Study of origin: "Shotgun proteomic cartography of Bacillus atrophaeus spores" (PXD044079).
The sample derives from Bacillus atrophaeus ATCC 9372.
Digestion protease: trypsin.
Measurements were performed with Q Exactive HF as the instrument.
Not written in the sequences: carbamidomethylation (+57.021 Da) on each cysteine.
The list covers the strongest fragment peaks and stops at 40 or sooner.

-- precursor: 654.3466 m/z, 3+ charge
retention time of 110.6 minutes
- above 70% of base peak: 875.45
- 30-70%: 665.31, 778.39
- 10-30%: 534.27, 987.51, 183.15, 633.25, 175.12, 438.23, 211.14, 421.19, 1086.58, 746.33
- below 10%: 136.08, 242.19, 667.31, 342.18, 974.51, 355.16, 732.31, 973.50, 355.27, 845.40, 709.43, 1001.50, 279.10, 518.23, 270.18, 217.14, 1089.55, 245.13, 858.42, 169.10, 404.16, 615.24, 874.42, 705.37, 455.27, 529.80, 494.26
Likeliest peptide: LKLPAGEYDVPLMIMDR (0.99)
Monoisotopic mass: 1960.0162 Da | Precursor error: +0.9 ppm | Bond coverage: 11 of 16 | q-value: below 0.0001 | Source protein: Spore copper-dependent laccase (Outer coat) (BATR1942_00660, A0ABN3Z8T9) | Location: 182-198 | Taxon: Bacillus atrophaeus | Observed mass: 1960.018 Da
Explained peaks: 136.08 -> imm(Y), 169.10 -> internal-PA, 175.12 -> y1, 183.15 -> internal-LP-CO, 211.14 -> internal-LP, 217.14 -> internal-LM-CO, 242.19 -> b2, 245.13 -> internal-LM, 279.10 -> internal-YD, 342.18 -> internal-PLM, 355.16 -> internal-PAGE, 355.27 -> b3, 404.16 -> y3-NH3, 421.19 -> y3, 438.23 -> y7 2+, 455.27 -> internal-PLMI, 494.26 -> b9 2+, 534.27 -> y4, 633.25 -> internal-PAGEYD, 665.31 -> y5, 709.43 -> b7, 778.39 -> y6, 858.42 -> y7-NH3, 875.45 -> y7, 974.51 -> y8, 987.51 -> b9, 1086.58 -> b10, 1089.55 -> y9